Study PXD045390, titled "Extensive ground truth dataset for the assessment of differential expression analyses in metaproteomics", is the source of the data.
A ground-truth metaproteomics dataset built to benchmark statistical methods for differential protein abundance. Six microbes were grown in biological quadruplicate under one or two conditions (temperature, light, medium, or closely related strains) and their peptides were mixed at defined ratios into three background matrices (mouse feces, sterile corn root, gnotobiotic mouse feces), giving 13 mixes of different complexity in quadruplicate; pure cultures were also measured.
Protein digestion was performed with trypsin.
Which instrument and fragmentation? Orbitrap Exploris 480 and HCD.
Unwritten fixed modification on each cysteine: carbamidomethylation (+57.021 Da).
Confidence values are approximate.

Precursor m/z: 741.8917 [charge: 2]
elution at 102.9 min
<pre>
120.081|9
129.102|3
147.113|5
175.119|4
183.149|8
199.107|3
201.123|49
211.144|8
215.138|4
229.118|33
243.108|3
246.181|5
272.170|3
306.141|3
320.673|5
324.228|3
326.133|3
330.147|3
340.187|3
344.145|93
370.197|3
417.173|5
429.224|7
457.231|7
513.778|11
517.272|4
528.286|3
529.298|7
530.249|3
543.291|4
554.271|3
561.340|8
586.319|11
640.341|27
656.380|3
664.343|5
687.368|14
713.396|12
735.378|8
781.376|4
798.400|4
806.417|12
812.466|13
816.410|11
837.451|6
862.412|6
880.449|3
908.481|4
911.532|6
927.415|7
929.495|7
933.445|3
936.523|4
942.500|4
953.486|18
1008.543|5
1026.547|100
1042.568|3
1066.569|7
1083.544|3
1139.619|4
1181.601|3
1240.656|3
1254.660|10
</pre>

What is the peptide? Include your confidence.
{"DIDLPLETGPGEVK": "99%"}

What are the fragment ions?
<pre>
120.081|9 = unknown
129.102|3 = y1-H2O
147.113|5 = y1
175.119|4 = unknown
183.149|8 = LP-CO internal
199.107|3 = unknown
201.123|49 = a2
211.144|8 = LP internal
215.138|4 = unknown
229.118|33 = b2
243.108|3 = unknown
246.181|5 = y2
272.170|3 = unknown
306.141|3 = unknown
320.673|5 = unknown
324.228|3 = LPL internal
326.133|3 = b3-H2O
330.147|3 = unknown
340.187|3 = PLE internal
344.145|93 = b3
370.197|3 = unknown
417.173|5 = unknown
429.224|7 = unknown
457.231|7 = b4
513.778|11 = y10^2
517.272|4 = unknown
528.286|3 = unknown
529.298|7 = y5
530.249|3 = unknown
543.291|4 = unknown
554.271|3 = unknown
561.340|8 = unknown
586.319|11 = y6
640.341|27 = unknown
656.380|3 = unknown
664.343|5 = unknown
687.368|14 = y7
713.396|12 = unknown
735.378|8 = unknown
781.376|4 = unknown
798.400|4 = y8-H2O
806.417|12 = unknown
812.466|13 = unknown
816.410|11 = y8
837.451|6 = unknown
862.412|6 = unknown
880.449|3 = unknown
908.481|4 = unknown
911.532|6 = unknown
927.415|7 = unknown
929.495|7 = y9
933.445|3 = unknown
936.523|4 = unknown
942.500|4 = unknown
953.486|18 = unknown
1008.543|5 = y10-H2O
1026.547|100 = y10
1042.568|3 = unknown
1066.569|7 = unknown
1083.544|3 = unknown
1139.619|4 = unknown
1181.601|3 = unknown
1240.656|3 = unknown
1254.660|10 = y12
</pre>
Probably mixed in: SSNQLFAAFGDAVR [z=2] - 175.119 (y1) | 417.173 (b4) | 517.272 (y5) | 664.343 (y6) | 735.378 (y7) | 806.417 (y8) | 953.486 (y9) | 1066.569 (y10)